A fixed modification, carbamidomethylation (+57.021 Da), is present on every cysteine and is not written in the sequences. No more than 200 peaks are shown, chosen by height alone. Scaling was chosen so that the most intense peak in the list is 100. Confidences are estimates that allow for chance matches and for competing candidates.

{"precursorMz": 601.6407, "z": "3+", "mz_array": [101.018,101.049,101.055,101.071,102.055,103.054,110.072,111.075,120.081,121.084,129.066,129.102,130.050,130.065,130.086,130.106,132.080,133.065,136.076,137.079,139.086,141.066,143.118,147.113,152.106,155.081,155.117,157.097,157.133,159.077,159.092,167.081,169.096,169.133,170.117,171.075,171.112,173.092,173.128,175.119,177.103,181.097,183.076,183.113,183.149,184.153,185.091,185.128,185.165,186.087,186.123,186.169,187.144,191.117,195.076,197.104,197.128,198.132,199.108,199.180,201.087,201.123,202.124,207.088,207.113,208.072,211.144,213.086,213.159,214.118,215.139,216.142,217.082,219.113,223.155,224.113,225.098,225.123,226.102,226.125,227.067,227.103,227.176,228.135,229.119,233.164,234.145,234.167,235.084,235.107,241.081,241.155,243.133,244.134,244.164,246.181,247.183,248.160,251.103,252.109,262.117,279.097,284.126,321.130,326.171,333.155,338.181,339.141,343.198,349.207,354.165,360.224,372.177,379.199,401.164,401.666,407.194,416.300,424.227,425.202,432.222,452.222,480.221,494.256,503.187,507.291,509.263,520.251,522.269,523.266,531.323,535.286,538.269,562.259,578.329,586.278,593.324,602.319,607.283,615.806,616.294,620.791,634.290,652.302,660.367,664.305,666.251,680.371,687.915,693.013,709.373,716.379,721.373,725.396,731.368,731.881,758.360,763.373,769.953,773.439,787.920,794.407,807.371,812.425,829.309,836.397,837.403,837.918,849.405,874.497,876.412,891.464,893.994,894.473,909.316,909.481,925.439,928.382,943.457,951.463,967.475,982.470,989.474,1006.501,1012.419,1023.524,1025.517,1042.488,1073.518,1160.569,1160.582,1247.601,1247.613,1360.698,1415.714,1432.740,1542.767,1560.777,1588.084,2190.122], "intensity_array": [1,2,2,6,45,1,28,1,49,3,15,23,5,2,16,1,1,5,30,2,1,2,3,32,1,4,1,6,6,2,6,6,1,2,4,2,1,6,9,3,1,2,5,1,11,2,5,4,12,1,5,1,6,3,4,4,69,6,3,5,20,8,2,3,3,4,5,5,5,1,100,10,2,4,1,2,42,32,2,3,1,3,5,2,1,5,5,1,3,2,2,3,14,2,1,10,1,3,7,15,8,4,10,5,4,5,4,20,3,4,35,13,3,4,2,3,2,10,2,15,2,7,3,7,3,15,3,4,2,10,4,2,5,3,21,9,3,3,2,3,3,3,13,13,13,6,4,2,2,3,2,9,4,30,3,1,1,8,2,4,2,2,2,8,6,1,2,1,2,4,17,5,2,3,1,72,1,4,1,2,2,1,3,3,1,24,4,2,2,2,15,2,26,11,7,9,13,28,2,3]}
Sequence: EIEAISHNPSFAFNVK, probability 99%
Precursor error: +0.2 ppm
Share of listed intensity explained: 62%
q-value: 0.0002
Protein match: Uncharacterized protein col6a3 isoform X1 (col6a3, A0AC58GGD6)
Interpreted peaks: 102.055 is a1, 110.072 is Imm-H, 111.075 is Imm-H 13C, 120.081 is Imm-F, 121.084 is Imm-F 13C, 129.102 is y1-H2O, 130.086 is y1-NH3, 147.113 is y1, 157.097 is internal PS-CO, 157.133 is internal AI-CO, 167.081 is internal PS-H2O, 173.092 is internal EA-CO, 173.128 is internal IS-CO, 183.076 is internal EA-H2O, 183.113 is internal IS-H2O, 185.091 is internal PS, 185.128 is internal AI, 186.123 is internal NV-CO, 191.117 is internal FA-CO, 197.104 is internal SH-CO, 201.087 is internal EA, 201.123 is internal IS, 202.124 is internal IS 13C, 207.088 is internal SH-H2O, 207.113 is internal SF-CO, 214.118 is internal NV, 215.139 is a2, 216.142 is a2 13C, 219.113 is internal FA, 224.113 is internal HN-CO, 225.098 is internal SH, 225.123 is b2-H2O, 226.102 is internal SH 13C, 226.125 is b2-H2O 13C, 235.107 is internal SF, 243.133 is b2, 244.134 is b2 13C, 246.181 is y2, 247.183 is y2 13C, 252.109 is internal HN, 262.117 is internal FN, 321.130 is internal SHN-H2O, 333.155 is internal AFN, 338.181 is internal ISH, 339.141 is internal SHN, 343.198 is y3-NH3, 354.165 is b3-H2O, 360.224 is y3, 372.177 is b3, 425.202 is b4-H2O, 432.222 is internal AFNV, 452.222 is internal ISHN, 480.221 is internal FAFN, 507.291 is y4, 578.329 is y5, 664.305 is internal PSFAFN, 725.396 is y6, 812.425 is y7, 876.412 is b8-H2O, 891.464 is y8-H2O, 909.481 is y8, 1006.501 is y9-NH3, 1023.524 is y9, 1160.582 is y10, 1247.613 is y11, 1360.698 is y12, 1542.767 is y14-H2O, 1560.777 is y14

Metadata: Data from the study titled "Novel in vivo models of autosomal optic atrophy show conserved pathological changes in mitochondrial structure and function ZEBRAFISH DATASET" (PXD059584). Sample organism: Danio rerio. Conditions of this sample: material: larval heads. Digestion enzyme: trypsin. MS used: Q Exactive. Fragment m/z values are singly charged equivalents where a charge could be assigned, and as recorded otherwise.